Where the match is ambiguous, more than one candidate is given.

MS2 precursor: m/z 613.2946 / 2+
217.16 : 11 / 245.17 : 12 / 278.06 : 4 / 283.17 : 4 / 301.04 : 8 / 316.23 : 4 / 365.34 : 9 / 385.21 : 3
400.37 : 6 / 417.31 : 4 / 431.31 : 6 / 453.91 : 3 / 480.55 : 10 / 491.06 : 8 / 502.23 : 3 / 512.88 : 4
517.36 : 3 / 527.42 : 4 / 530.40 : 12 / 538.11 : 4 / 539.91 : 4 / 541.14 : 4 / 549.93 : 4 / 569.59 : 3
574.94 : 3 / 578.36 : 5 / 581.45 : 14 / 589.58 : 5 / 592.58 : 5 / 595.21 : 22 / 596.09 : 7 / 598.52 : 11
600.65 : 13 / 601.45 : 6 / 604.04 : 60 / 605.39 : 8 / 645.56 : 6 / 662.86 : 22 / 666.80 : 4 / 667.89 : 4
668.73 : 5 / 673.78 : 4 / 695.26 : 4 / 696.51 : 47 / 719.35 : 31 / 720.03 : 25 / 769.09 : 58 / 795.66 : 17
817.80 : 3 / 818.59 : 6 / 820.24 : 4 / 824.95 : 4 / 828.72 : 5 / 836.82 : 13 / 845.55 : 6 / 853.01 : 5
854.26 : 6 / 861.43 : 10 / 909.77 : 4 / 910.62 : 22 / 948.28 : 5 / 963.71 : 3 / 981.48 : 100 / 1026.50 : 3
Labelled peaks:
| m/z | ion |
|---|---|
| 217.16 | a2 |
| 245.17 | b2 |
| 316.23 | b3 |
| 365.34 | y3 |
| 431.31 | b4 |
| 480.55 | y4 |
| 530.40 | b5 |
| 581.45 | y5 |
| 604.04 | prec-H2O++ |
| 645.56 | b6 |
| 696.51 | y6 |
| 795.66 | y7 |
| 861.43 | b8 |
| 910.62 | y8 |
| 963.71 | y9-H2O |
| 981.48 | y9 |
Matches: {"MIADVDTDSPR[+6.0201]": 0.99}
Modifications: a heavy SILAC label on R11
Calculated monoisotopic mass: 1224.5752 Da
Precursor mass error: -0.4 ppm
Matched intensity: 47%
Bond coverage: 7 of 10
Protein: Apoptosis regulator BAX (Bax, Q07813)
Species: Mus musculus
Measured neutral mass: 1224.575 Da

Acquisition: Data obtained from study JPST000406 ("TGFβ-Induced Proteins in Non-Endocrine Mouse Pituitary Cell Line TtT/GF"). The sample was prepared from Mus musculus. Recorded for this sample: strain: TtT/GF; material: cultured cells; silac mix: vehicle (light) and TGFβ (heavy); fraction: fraction 2. Cleavage enzyme: trypsin. MS used: LTQ Orbitrap. Fragments were measured at unit resolution, so match them within 0.5 m/z.